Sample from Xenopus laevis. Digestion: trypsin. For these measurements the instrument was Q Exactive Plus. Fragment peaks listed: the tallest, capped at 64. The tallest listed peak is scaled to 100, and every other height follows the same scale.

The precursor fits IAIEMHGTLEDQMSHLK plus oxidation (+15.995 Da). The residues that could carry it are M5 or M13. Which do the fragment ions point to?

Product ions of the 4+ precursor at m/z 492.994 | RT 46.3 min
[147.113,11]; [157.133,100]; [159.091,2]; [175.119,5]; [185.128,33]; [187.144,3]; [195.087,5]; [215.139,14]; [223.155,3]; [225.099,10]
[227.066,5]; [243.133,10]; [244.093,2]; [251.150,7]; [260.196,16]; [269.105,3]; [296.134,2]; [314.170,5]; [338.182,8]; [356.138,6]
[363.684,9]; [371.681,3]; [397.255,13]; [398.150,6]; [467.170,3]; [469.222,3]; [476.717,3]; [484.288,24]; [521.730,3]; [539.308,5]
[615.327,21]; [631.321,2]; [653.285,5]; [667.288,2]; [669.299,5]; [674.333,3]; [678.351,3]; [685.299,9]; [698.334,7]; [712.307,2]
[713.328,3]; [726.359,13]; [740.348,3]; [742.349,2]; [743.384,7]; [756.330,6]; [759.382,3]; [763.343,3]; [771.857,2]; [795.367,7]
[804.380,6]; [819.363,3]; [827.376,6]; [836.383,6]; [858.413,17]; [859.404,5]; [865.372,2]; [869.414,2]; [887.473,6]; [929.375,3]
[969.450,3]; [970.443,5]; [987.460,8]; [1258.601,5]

The answer is M5, corresponding to IAIEM[Oxidation]HGTLEDQMSHLK. ion(s): y5 at 615.327, y7 at 858.413 and y8 at 987.460 | fits: M5 | does not fit: M13.

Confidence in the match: 99%
What each peak is: 147.113 is y1 | 157.133 is a2 | 185.128 is b2 | 187.144 is internal-TL-CO | 195.087 is internal-HG | 215.139 is internal-TL | 223.155 is internal-HL-CO | 225.099 is internal-SH | 243.133 is internal-IE | 244.093 is internal-DQ | 251.150 is internal-HL | 260.196 is y2 | 296.134 is internal-HGT | 314.170 is internal-AIE | 338.182 is internal-SHL | 356.138 is internal-MSH | 363.684 is y6-NH3++ | 397.255 is y3 | 469.222 is internal-MSHL | 484.288 is y4 | 615.327 is y5 | 669.299 is b12-NH3++ | 698.334 is y12++ | 726.359 is y6-NH3 | 743.384 is y6 | 763.343 is y13-NH3++ | 771.857 is y13++ | 804.380 is y14-CH4SO++ | 827.376 is y14-H2O++ | 836.383 is y14++ | 858.413 is y7 | 869.414 is b8 | 969.450 is y8-H2O | 970.443 is y8-NH3 | 987.460 is y8 | 1258.601 is y11